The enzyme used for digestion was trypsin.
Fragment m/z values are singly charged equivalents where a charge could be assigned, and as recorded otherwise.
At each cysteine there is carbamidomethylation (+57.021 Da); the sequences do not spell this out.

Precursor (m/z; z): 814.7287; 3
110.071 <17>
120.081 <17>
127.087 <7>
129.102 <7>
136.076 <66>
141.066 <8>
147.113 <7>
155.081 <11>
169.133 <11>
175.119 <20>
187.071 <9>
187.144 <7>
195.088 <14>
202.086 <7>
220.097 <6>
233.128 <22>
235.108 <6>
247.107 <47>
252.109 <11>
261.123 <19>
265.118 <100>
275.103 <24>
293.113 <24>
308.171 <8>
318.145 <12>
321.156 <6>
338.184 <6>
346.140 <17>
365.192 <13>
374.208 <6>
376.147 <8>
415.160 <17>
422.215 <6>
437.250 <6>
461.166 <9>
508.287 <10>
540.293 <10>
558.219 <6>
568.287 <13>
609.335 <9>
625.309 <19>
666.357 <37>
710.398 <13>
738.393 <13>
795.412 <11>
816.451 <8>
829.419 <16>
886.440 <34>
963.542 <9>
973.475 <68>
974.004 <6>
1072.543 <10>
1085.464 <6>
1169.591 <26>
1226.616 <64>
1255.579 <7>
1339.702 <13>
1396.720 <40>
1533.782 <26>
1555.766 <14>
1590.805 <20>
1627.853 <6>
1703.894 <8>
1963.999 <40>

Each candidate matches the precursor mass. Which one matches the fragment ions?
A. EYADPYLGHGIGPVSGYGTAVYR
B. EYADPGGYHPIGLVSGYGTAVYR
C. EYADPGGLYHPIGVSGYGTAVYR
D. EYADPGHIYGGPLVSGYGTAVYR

Choice A (EYADPYLGHGIGPVSGYGTAVYR). Totals of matched b and y ions: 19 for A, 13 for B, 13 for C and 14 for D.

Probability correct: 99%
Assigned peaks: 110.071 (imm(H)); 127.087 (int(GP-CO)); 136.076 (imm(Y)); 155.081 (int(GP)); 175.119 (y1); 187.071 (int(AD)); 195.088 (int(GH)); 233.128 (int(PY-CO)); 235.108 (int(YA)); 252.109 (int(GHG)); 261.123 (int(PY)); 265.118 (a2); 275.103 (b2-H2O); 293.113 (b2); 308.171 (int(LGH)); 321.156 (y2-NH3); 338.184 (y2); 346.140 (b3-H2O); 365.192 (int(LGHG)); 374.208 (int(PYL)); 376.147 (int(DPY)); 437.250 (y3); 461.166 (b4-H2O); 508.287 (y4); 558.219 (b5-H2O); 568.287 (int(PYLGH)); 609.335 (y5); 625.309 (int(PYLGHG)); 666.357 (y6); 829.419 (y7); 886.440 (y8); 973.475 (y9); 1072.543 (y10); 1085.464 (b10-H2O); 1169.591 (y11); 1226.616 (y12); 1255.579 (b12-H2O); 1339.702 (y13); 1396.720 (y14); 1533.782 (y15); 1590.805 (y16); 1703.894 (y17); 1963.999 (y19)